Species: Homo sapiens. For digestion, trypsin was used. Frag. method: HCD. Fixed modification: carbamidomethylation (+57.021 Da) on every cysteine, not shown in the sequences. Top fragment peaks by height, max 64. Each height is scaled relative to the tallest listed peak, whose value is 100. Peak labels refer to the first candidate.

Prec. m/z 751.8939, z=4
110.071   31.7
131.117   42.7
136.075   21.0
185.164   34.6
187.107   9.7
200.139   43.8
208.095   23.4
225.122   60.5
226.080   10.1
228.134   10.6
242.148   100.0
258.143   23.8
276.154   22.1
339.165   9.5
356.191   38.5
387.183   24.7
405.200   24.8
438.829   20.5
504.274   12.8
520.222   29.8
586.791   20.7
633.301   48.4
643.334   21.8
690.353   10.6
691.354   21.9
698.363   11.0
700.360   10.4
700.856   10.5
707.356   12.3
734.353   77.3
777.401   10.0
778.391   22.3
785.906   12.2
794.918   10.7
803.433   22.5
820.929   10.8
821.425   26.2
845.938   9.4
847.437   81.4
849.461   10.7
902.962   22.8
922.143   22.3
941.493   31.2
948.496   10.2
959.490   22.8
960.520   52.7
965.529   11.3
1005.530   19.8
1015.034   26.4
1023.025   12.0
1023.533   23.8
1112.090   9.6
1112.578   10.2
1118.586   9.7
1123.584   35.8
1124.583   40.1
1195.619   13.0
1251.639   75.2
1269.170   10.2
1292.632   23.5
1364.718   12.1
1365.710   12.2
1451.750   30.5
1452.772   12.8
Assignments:
* 276.154 = y2
* 405.200 = y3
* 520.222 = y4
* 633.301 = y5
* 734.353 = y6
* 847.437 = y7
* 960.520 = y8
* 1123.584 = y9
* 1251.639 = y11
* 1364.718 = y12
* 1451.750 = y13
* 794.918 = y14²⁺
* 242.148 = b2
* 356.191 = b3
* 820.929 = b16²⁺
* 941.493 = b19²⁺
* 1023.025 = b20²⁺
* 258.143 = y2-H2O
* 387.183 = y3-H2O
* 785.906 = y14-H2O²⁺
* 225.122 = b2-NH3
* 339.165 = b3-NH3
* 700.360 = b14-NH3²⁺
* 200.139 = internal NI-CO
* 228.134 = internal NI
* 110.071 = H immonium
* 136.075 = Y immonium
* 700.856 = b14-NH3²⁺ iso1
* 1023.533 = b20²⁺ iso1
* 1124.583 = y9 iso1
* 1365.710 = y12 iso1
Candidates, best first: {"IQNIGEQGHVAVLGHSLGAYILTLDEEK": "99%"}
Chemical formula: C133H214N36O43 | Mass error: -6.7 ppm | Share of listed intensity explained: 64% | Cleavages seen: 14 of 27 | Source protein: Putative pyridoxal-dependent decarboxylase domain-containing protein 2 (PDXDC2P, Q6P474) | Protein's organism: Homo sapiens | Neutral mass: 3003.546 Da | Order taken from the database: I1-Q2, I4-G14, G18-A19, E27-K28